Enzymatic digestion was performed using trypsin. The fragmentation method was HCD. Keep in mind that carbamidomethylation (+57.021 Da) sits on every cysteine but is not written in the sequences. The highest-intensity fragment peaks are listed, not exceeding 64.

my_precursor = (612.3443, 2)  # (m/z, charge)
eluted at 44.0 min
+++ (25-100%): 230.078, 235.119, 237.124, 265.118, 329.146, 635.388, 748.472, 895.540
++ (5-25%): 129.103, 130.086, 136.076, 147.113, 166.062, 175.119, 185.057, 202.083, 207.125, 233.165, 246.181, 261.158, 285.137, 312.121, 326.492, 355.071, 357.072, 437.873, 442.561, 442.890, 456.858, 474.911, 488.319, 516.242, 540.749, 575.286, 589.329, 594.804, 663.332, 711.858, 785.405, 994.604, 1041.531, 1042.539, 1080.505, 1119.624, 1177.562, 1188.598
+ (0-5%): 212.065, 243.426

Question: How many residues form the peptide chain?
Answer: It has 10 residues.

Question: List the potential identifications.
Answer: {"NDVFIFSILR": "99%"}

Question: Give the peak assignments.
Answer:
175.119 y1
202.083 a2
212.065 b2-H2O
230.078 b2
312.121 b3-NH3
329.146 b3
488.319 y4
635.388 y5
748.472 y6
895.540 y7
994.604 y8

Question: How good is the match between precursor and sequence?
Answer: The mass error is +2.5 ppm, as the calculated m/z is 612.3428.

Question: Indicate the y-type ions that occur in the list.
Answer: y1, y4, y5, y6, y7 and y8.